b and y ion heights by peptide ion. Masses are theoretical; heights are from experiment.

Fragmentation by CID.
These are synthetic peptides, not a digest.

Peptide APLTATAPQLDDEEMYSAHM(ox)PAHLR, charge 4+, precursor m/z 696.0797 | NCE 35
198.455	1	y5^3+
213.135	1	y3^2+
247.467	1	y6^3+
282.181	2	b3
288.203	1	y2
293.154	1	y7^3+
297.180	1	y5^2+
370.697	3	y6^2+
383.229	4	b4
400.198	1	y10^3+
425.262	2	y3
439.227	4	y7^2+
454.266	12	b5
474.745	6	y8^2+
496.299	1	y4
518.261	15	y9^2+
529.906	1	y13^3+
555.314	8	b6
568.249	8	y14^3+
593.352	6	y5
599.793	32	y10^2+
606.591	14	y15^3+
626.351	32	b7
644.286	23	y16^3+
665.313	39	y11^2+
686.972	8	y17^3+
719.323	85	y18^3+
723.404	2	b8
729.834	35	y12^2+
740.387	3	y6
776.684	9	y20^3+
834.046	10	y22^3+
851.462	54	b9
851.869	54	y14^2+
869.733	1	b24^3+
877.446	3	y7
909.383	100	y15^2+
948.483	1	y8
964.546	7	b10
965.925	61	y16^2+
1021.462	4	b19^2+
1035.515	1	y9
1078.480	11	y18^2+
1079.573	8	b11
1094.980	1	b20^2+
1113.999	1	y19^2+
1164.523	2	y20^2+
1179.025	1	b22^2+
1194.600	2	b12
1198.579	1	y10
1200.041	1	y21^2+
1250.565	1	y22^2+
1304.096	1	b24^2+
1307.107	1	y23^2+
1323.643	1	b13
1329.619	1	y11
1355.634	1	y24^2+
1452.685	2	b14
1583.726	1	b15

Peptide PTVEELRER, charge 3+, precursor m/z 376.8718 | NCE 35
175.119	8	y1
199.108	5	b2
287.177	61	y4^2+
298.176	1	b3
304.162	2	y2
351.698	5	y5^2+
413.227	1	b7^2+
416.220	13	y6^2+
427.219	2	b4
460.263	1	y3
465.754	74	y7^2+
477.748	8	b8^2+
516.278	100	y8^2+
556.261	9	b5
573.347	1	y4
669.345	1	b6
702.389	1	y5
825.446	1	b7
831.432	1	y6

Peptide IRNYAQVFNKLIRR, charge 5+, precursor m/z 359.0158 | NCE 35
111.078	1	y2^3+
148.773	1	y3^3+
166.114	2	y2^2+
175.119	32	y1
192.621	2	b3^2+
229.166	2	y5^3+
267.180	2	y6^3+
270.192	6	b2
274.153	9	b4^2+
279.198	4	y4^2+
309.672	16	b5^2+
316.203	7	y7^3+
331.220	31	y2
343.245	8	y5^2+
349.226	35	y8^3+
373.701	3	b6^2+
384.235	13	b3
391.912	98	y9^3+
400.267	11	y6^2+
412.228	4	b10^3+
415.591	100	y10^3+
423.235	51	b7^2+
444.304	8	y3
469.945	8	y11^3+
473.801	21	y7^2+
487.617	2	b12^3+
496.769	1	b8^2+
507.960	4	y12^3+
523.335	12	y8^2+
539.651	1	b13^3+
547.299	12	b4
557.388	1	y4
559.994	1	y13^3+
587.364	4	y9^2+
618.336	3	b5
622.883	1	y10^2+
674.380	1	b11^2+
746.394	1	b6
845.463	1	b7

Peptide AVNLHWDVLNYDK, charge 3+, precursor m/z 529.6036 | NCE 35
171.113	24	b2
213.105	2	y3^2+
262.140	3	y2
268.153	6	b5^2+
270.127	3	y4^2+
285.156	7	b3
326.669	18	y5^2+
361.193	2	b6^2+
376.203	9	y6^2+
398.240	3	b4
418.706	18	b7^2+
425.203	18	y3
468.240	47	b8^2+
524.782	1	b9^2+
535.299	2	b5
539.246	55	y4
581.804	10	b10^2+
595.285	32	y9^2+
652.330	100	y5
663.336	7	b11^2+
720.849	6	b12^2+
721.378	7	b6
751.398	15	y6
758.383	20	y12^2+
836.405	27	b7
866.425	4	y7
935.473	25	b8
1048.557	2	b9
1052.505	3	y8
1162.600	1	b10
1189.564	1	y9

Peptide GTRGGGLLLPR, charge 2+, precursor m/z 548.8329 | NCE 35
159.076	2	b2
175.119	33	y1
215.114	3	b5^2+
272.172	41	y2
300.167	1	b7^2+
306.216	1	y5^2+
315.178	20	b3
363.237	1	y7^2+
372.199	4	b4
385.256	22	y3
413.251	9	b9^2+
429.220	2	b5
461.777	41	b10^2+
469.798	18	y9^2+
486.242	8	b6
498.340	26	y4
520.322	14	y10^2+
599.326	10	b7
611.424	9	y5
668.445	15	y6
712.410	36	b8
725.467	19	y7
782.488	100	y8
825.494	100	b9
922.547	40	b10
938.589	1	y9

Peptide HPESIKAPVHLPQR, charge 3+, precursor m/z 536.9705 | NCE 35
175.119	5	y1
226.100	6	b4^2+
235.119	31	b2
257.161	6	y4^2+
303.178	2	y2
325.690	18	y5^2+
364.162	5	b3
375.224	5	y6^2+
382.208	3	b7^2+
400.230	24	y3
423.751	36	y7^2+
451.194	6	b4
459.269	20	y8^2+
480.269	18	b9^2+
513.314	21	y4
523.317	11	y9^2+
548.799	6	b10^2+
564.278	1	b5
579.859	4	y10^2+
605.341	22	b11^2+
623.375	22	y11^2+
650.373	18	y5
687.896	54	y12^2+
692.373	9	b6
717.896	2	b13^2+
736.423	100	y13^2+
749.442	5	y6
763.410	8	b7
846.494	16	y7
860.462	2	b8
917.532	4	y8
959.531	3	b9
1045.626	1	y9

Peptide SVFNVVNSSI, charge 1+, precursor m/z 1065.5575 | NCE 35
306.166	1	y3
420.209	2	y4
448.219	5	b4
519.277	13	y5
547.287	38	b5
618.346	12	y6
646.356	55	b6
732.389	9	y7
760.399	26	b7
847.431	100	b8
879.457	29	y8
934.463	87	b9
978.525	1	y9